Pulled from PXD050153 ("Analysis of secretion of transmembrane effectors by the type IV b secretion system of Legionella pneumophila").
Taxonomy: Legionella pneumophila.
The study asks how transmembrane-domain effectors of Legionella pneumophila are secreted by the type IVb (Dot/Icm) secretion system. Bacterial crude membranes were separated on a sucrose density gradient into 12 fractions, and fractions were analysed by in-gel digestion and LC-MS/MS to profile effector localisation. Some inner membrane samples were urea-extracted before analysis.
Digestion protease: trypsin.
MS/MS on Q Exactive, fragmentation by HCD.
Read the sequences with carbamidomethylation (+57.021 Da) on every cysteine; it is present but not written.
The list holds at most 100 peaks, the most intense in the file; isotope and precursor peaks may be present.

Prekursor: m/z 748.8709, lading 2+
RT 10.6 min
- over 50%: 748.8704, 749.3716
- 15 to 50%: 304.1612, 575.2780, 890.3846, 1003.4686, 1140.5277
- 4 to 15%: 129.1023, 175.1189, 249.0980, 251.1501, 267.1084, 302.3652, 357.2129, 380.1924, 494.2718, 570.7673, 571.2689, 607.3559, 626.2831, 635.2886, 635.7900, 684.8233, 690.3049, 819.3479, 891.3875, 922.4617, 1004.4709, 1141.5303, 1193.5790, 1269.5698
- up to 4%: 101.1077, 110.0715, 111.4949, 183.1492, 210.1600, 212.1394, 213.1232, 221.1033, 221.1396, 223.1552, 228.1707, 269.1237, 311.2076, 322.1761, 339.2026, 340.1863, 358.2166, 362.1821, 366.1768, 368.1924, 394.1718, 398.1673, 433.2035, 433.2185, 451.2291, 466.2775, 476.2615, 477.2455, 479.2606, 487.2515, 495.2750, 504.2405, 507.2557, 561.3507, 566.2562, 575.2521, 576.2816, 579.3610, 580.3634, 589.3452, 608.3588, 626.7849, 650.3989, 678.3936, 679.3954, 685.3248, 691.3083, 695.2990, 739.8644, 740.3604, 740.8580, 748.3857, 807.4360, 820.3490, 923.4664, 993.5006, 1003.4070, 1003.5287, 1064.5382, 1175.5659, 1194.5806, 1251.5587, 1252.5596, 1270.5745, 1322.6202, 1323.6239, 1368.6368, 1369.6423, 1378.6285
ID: KVEHLAEDAAEER, 99%
Mods: none; Elemental formula: C62H101N19O24; Calculated mass: 1495.7267 Da; Error: +0.4 ppm; Share of listed intensity explained: 93%; Protein match: ATP-dependent protease ATPase subunit HslU (hslU, Q5ZXU0); Species: Legionella pneumophila
Ion assignments: y1 (175.1189) | y2 (304.1612) | y3 (433.2035) | y4 (504.2405) | y5 (575.2780) | y6 (690.3049) | y7 (819.3479) | y8 (890.3846) | y9 (1003.4686) | y10 (1140.5277) | y10^2 (570.7673) | y11 (1269.5698) | y11^2 (635.2886) | y12 (1368.6368) | y12^2 (684.8233) | b2 (228.1707) | b3 (357.2129) | b4 (494.2718) | b5 (607.3559) | b6 (678.3936) | b7 (807.4360) | b8 (922.4617) | b9 (993.5006) | b10 (1064.5382) | b11 (1193.5790) | b12 (1322.6202) | y11-18 (1251.5587) | y11-18^2 (626.2831) | b2-18 (210.1600) | b3-18 (339.2026) | b3-17 (340.1863) | b4-18 (476.2615) | b4-17 (477.2455) | b5-18 (589.3452) | b11-18 (1175.5659) | a1 (101.1077) | a4 (466.2775) | a5 (579.3610) | a6 (650.3989) | precursor-18^2 (739.8644) | precursor-17^2 (740.3604) | precursor^2 (748.8704) | internal-HL-28 (223.1552) | internal-EH-18 (249.0980) | internal-HL (251.1501) | internal-EH (267.1084) | internal-EHL-18 (362.1821) | internal-VEH (366.1768) | internal-EHL (380.1924) | internal-EHLA (451.2291) | internal-VEHL (479.2606) | imm. H (110.0715) | b3+i (358.2166) | b4+i (495.2750) | y10^2+i (571.2689) | y5+i (576.2816) | a5+i (580.3634) | b5+i (608.3588) | y11-18^2+i (626.7849) | y11^2+i (635.7900) | b6+i (679.3954) | y12^2+i (685.3248) | y6+i (691.3083) | precursor-17^2+i (740.8580) | precursor^2+i (749.3716) | y7+i (820.3490) | y8+i (891.3875) | b8+i (923.4664) | y9+i (1004.4709) | y10+i (1141.5303) | b11+i (1194.5806) | y11-18+i (1252.5596) | y11+i (1270.5745) | b12+i (1323.6239) | y12+i (1369.6423)